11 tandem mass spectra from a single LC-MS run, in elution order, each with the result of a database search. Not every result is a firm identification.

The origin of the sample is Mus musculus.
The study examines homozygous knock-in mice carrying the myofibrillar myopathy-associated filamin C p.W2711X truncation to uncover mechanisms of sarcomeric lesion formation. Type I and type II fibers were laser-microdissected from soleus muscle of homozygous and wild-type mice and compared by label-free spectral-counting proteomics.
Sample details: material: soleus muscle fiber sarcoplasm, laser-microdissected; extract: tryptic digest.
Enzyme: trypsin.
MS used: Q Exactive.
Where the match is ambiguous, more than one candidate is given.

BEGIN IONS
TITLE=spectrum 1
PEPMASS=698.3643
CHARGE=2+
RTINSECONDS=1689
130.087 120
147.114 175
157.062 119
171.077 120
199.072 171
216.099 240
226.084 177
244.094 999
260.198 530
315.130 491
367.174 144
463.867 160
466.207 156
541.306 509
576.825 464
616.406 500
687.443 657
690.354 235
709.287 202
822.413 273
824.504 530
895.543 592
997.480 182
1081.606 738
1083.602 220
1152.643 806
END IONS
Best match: NEAGEAHASIK[+27.9949]IK, probability 0.85
Molecular formula: C59H98N18O21; Share of listed intensity explained: 83%; From protein: Myosin-binding protein C, slow-type (Mybpc1, A0A571BEN1); Organism: Mus musculus
Marked peaks:
- y1, 147.114
- y2, 260.198
- y5, 616.406
- y6, 687.443
- y7, 824.504
- y8, 895.543
- y10, 1081.606
- y10++, 541.306
- y11, 1152.643
- y11++, 576.825
- b2, 244.094
- b3, 315.130
- b7, 709.287
- y1-NH3, 130.087
- b2-H2O, 226.084
- a2, 216.099
- int AHAS, 367.174

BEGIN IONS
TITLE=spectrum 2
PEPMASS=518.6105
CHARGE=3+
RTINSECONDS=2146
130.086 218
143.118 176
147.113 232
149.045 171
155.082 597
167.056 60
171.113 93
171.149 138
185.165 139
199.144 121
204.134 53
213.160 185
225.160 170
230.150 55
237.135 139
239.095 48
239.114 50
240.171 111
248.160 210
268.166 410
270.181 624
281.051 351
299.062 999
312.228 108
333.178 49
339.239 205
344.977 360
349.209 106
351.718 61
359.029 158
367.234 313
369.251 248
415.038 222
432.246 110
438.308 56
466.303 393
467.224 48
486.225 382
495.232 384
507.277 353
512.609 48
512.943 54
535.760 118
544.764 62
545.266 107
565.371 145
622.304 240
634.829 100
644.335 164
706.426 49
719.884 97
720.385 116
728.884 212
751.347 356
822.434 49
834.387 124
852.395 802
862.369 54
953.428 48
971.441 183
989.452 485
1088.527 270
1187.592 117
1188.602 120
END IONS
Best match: PGLVVVHTEDGTTTK, probability 0.99
Molecular formula: C67H112N18O24; Share of listed intensity explained: 76%; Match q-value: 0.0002; From protein: ATP synthase F(1) complex subunit delta, mitochondrial (Atp5f1d, Q9D3D9); Organism: Mus musculus
Marked peaks:
- y1, 147.113
- y2, 248.160
- y3, 349.209
- y5, 507.277
- y6, 622.304
- y7, 751.347
- y8, 852.395
- y9, 989.452
- y9++, 495.232
- y10, 1088.527
- y10++, 544.764
- y11, 1187.592
- y14++, 728.884
- b2, 155.082
- b3, 268.166
- b4, 367.234
- b5, 466.303
- b6, 565.371
- b7++, 351.718
- y1-NH3, 130.086
- y2-H2O, 230.150
- y4-H2O, 432.246
- y8-H2O, 834.387
- y9-H2O, 971.441
- y9-H2O++, 486.225
- y10-H2O++, 535.760
- y12-H2O++, 634.829
- y14-H2O++, 719.884
- a3, 240.171
- a4, 339.239
- a5, 438.308
- precursor-H2O+++, 512.609
- int GL-CO, 143.118
- int GL, 171.113
- int VV-CO, 171.149
- int LV-CO, 185.165
- int VV, 199.144
- int LV, 213.160
- int VH, 237.135
- int HT, 239.114
- int GLV, 270.181
- int LVV, 312.228
- int GLVV, 369.251
- int VHTE, 467.224
- precursor-H2O+++ iso1, 512.943
- y14-H2O++ iso1, 720.385
- y11 iso1, 1188.602

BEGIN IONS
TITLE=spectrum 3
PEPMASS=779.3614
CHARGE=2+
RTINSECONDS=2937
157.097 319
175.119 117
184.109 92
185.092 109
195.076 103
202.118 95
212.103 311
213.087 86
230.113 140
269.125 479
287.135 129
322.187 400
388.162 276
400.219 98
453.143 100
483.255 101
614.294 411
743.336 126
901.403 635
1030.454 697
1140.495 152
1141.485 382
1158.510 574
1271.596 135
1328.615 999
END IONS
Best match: [+57.0215]-ATGLQEGTEYEFR, probability 0.70
Marked peaks:
- y1, 175.119
- y2, 322.187
- y4, 614.294
- y5, 743.336
- y7, 901.403
- y8, 1030.454
- y9, 1158.510
- y10, 1271.596
- y11, 1328.615
- b2, 230.113
- b3, 287.135
- b4, 400.219
- y9-H2O, 1140.495
- y9-NH3, 1141.485
- b2-H2O, 212.103
- b3-H2O, 269.125
- a2, 202.118

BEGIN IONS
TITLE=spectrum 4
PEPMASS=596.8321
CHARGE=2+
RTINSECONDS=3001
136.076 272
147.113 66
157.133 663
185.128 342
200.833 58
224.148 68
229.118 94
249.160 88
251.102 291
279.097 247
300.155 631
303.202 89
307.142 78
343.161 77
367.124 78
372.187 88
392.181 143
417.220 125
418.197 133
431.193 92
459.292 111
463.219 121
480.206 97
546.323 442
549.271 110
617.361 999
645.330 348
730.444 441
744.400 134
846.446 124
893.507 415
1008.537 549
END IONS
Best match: ALDYIASK[+27.9949]GVK, probability 0.90
Molecular formula: C54H89N13O17; Share of listed intensity explained: 79%; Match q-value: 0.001; From protein: Alpha-actinin-2 (Actn2, Q9JI91); Organism: Mus musculus
Marked peaks:
- y1, 147.113
- y3, 303.202
- y4, 459.292
- y5, 546.323
- y6, 617.361
- y7, 730.444
- y8, 893.507
- y9, 1008.537
- b2, 185.128
- b3, 300.155
- b4, 463.219
- a2, 157.133
- int LD, 229.118
- int DY-CO, 251.102
- int DY, 279.097
- int ASK[+27.9949]G, 372.187
- int LDY, 392.181
- immonium Y, 136.076

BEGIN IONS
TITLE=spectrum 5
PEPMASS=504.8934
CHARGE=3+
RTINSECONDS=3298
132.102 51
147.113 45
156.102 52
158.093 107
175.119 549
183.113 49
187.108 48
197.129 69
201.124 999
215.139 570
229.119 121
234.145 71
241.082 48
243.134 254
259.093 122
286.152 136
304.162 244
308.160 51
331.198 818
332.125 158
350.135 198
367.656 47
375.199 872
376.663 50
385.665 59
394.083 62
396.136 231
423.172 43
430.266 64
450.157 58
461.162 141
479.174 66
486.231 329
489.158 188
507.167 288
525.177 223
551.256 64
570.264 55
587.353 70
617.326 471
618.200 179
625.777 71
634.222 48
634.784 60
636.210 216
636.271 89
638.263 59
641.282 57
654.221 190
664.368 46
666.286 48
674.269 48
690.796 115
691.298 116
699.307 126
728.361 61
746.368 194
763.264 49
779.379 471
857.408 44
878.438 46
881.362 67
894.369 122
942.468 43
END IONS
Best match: no confident match

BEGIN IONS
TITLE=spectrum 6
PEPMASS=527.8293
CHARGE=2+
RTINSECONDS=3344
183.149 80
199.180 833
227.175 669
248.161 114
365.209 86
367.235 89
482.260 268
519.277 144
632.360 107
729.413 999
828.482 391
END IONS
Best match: IIVPLK[+27.9949]DTK, probability 0.90
Molecular formula: C49H87N11O14; Share of listed intensity explained: 98%; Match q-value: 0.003; From protein: Titin (Ttn, A2ASS6); Organism: Mus musculus
Marked peaks:
- y2, 248.161
- y4, 519.277
- y5, 632.360
- y6, 729.413
- y6++, 365.209
- y7, 828.482
- b2, 227.175
- a2, 199.180
- int PLK[+27.9949], 367.235
- int PLK[+27.9949]D, 482.260

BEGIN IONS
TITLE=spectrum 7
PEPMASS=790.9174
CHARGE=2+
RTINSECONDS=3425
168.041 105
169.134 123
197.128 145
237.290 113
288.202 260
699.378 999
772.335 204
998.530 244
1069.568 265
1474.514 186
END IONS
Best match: VSEPVAALDPAEK[+27.9949]AR, probability 0.35
Marked peaks:
- y6, 699.378
- y9, 998.530
- y10, 1069.568
- int PV-CO, 169.134
- int PV, 197.128

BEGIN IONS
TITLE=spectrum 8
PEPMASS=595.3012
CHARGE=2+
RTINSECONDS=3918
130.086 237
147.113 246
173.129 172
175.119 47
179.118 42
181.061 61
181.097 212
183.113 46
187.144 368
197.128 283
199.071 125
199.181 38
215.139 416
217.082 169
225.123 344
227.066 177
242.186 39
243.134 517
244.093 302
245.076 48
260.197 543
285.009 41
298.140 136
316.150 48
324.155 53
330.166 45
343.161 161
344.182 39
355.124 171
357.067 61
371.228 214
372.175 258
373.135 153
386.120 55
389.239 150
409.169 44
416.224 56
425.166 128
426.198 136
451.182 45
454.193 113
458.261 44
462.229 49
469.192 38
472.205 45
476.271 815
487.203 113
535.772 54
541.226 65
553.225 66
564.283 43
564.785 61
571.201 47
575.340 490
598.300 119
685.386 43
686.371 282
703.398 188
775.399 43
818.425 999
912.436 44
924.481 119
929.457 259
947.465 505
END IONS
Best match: [+27.9949]-TLEDQVSELK, probability 0.80; T[+27.9949]LEDQVSELK, probability 0.05
Positional isomers that this scan does not fully resolve.
Marked peaks for the leading candidate:
- y1, 147.113
- y2, 260.197
- y3, 389.239
- y4, 476.271
- y5, 575.340
- y6, 703.398
- y7, 818.425
- y8, 947.465
- b2, 243.134
- b3, 372.175
- b4, 487.203
- y1-NH3, 130.086
- y2-H2O, 242.186
- y3-H2O, 371.228
- y4-H2O, 458.261
- y6-H2O, 685.386
- y6-NH3, 686.371
- y8-H2O, 929.457
- b2-H2O, 225.123
- b4-H2O, 469.192
- a2, 215.139
- a3, 344.182
- int SE-H2O, 199.071
- int SE, 217.082
- int ED-H2O, 227.066
- int DQ, 244.093
- int ED, 245.076
- int VSE-H2O, 298.140
- int VSE, 316.150
- int SEL, 330.166
- int DQV, 343.161
- int EDQ-H2O, 355.124
- int EDQ, 373.135
- int EDQV, 472.205

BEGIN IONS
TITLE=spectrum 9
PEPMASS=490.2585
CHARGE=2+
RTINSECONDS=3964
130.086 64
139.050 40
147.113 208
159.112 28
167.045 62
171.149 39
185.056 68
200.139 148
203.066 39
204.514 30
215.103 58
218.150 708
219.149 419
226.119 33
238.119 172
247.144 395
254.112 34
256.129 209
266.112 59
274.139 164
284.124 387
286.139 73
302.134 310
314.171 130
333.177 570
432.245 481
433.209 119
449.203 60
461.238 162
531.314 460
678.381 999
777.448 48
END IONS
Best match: [+27.9949]-SSVFVVDAK, probability 0.80
Marked peaks:
- y1, 147.113
- y2, 218.150
- y3, 333.177
- y4, 432.245
- y5, 531.314
- y6, 678.381
- y7, 777.448
- b2, 203.066
- b3, 302.134
- b4, 449.203
- y1-NH3, 130.086
- y2-H2O, 200.139
- b2-H2O, 185.056
- b3-H2O, 284.124
- a3, 274.139
- int VD, 215.103
- int VF-CO, 219.149
- int VF, 247.144
- int VDA, 286.139
- int VVD, 314.171
- int FVVD, 461.238

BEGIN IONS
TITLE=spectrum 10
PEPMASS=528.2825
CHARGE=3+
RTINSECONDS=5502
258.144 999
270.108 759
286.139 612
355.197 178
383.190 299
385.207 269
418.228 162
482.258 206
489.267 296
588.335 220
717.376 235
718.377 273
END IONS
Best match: [+57.0215]-DIVPGDIVEVAVGDK, probability 0.70
Marked peaks:
- y4, 418.228
- y5, 489.267
- y6, 588.335
- y7, 717.376
- b2, 286.139
- b3, 385.207
- b4, 482.258
- a2, 258.144
- int PGD, 270.108
- int PGDI, 383.190

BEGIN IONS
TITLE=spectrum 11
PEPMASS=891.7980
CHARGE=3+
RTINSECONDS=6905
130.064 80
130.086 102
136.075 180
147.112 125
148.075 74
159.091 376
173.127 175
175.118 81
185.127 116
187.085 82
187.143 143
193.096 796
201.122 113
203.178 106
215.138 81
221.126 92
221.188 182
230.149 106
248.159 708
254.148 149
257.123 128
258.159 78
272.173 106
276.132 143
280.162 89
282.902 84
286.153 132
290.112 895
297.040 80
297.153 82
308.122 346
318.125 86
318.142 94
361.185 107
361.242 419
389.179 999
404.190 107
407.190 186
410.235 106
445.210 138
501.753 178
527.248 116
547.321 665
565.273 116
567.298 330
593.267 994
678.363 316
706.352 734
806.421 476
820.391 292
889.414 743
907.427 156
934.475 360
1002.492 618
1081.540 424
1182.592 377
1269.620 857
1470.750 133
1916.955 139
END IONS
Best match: [+57.0215]-YSVWIGGSILASLSTFQQMWITK, probability 0.75
Marked peaks:
- y1, 147.112
- y2, 248.159
- y3, 361.242
- y4, 547.321
- y5, 678.363
- y6, 806.421
- y7, 934.475
- y8, 1081.540
- y9, 1182.592
- y10, 1269.620
- b2, 308.122
- b3, 407.190
- b4, 593.267
- b5, 706.352
- b7, 820.391
- b8, 907.427
- y1-NH3, 130.086
- y2-H2O, 230.149
- b2-H2O, 290.112
- b3-H2O, 389.179
- b8-H2O, 889.414
- b9-H2O, 1002.492
- a1, 193.096
- a4, 565.273
- int SI-CO, 173.127
- int LA, 185.127
- int IT-CO, 187.143
- int SI, 201.122
- int IT, 215.138
- int QQ, 257.123
- int VW-CO, 258.159
- int FQ, 276.132
- int VW, 286.153
- int MW, 318.125
- int FQQ, 404.190
- immonium Y, 136.075
- immonium W, 159.091